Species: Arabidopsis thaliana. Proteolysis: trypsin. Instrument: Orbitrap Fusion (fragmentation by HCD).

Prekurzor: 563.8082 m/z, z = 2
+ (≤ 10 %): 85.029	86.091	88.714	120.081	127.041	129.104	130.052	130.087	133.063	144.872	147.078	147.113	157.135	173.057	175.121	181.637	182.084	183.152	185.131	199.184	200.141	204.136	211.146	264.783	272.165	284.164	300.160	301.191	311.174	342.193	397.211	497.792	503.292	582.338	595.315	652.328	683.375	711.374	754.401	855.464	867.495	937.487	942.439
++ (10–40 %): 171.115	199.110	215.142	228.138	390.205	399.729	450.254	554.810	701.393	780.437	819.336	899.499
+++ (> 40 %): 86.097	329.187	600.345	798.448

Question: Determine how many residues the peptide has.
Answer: Peptide length = 12 residues.

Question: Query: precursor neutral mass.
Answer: 1125.602 Da. Working: subtract the proton mass 1.00728 from the m/z, then multiply by 2.

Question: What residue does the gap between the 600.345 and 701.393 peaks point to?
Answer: The difference is 101.048, which corresponds to threonine (T), residue mass 101.048.

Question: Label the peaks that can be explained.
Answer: 86.097 -> imm L/I | 129.104 -> y1-H2O | 130.087 -> y1-NH3 | 147.113 -> y1 | 171.115 -> int. GI | 183.152 -> int. PL-CO | 199.110 -> int. TP | 200.141 -> a3 | 204.136 -> y2 | 211.146 -> int. PL | 215.142 -> int. IT | 228.138 -> b3 | 272.165 -> int. GIT | 300.160 -> int. TPT | 301.191 -> a4 | 311.174 -> b4-H2O | 329.187 -> b4 | 342.193 -> y7-H2O^2 | 390.205 -> y4 | 397.211 -> int. TPTP | 399.729 -> y8^2 | 450.254 -> y9^2 | 497.792 -> y10-H2O^2 | 503.292 -> y5 | 554.810 -> precursor-H2O^2 | 582.338 -> y6-H2O | 595.315 -> int. PTPLGE | 600.345 -> y6 | 701.393 -> y7 | 780.437 -> y8-H2O | 798.448 -> y8 | 899.499 -> y9

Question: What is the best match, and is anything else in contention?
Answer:
1) GGITPTPLGEGK - 99%

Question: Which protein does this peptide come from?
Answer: Formate--tetrahydrofolate ligase (THFS, Q9SPK5), residues 73 to 84 (not unique: other genes encoding it, 3).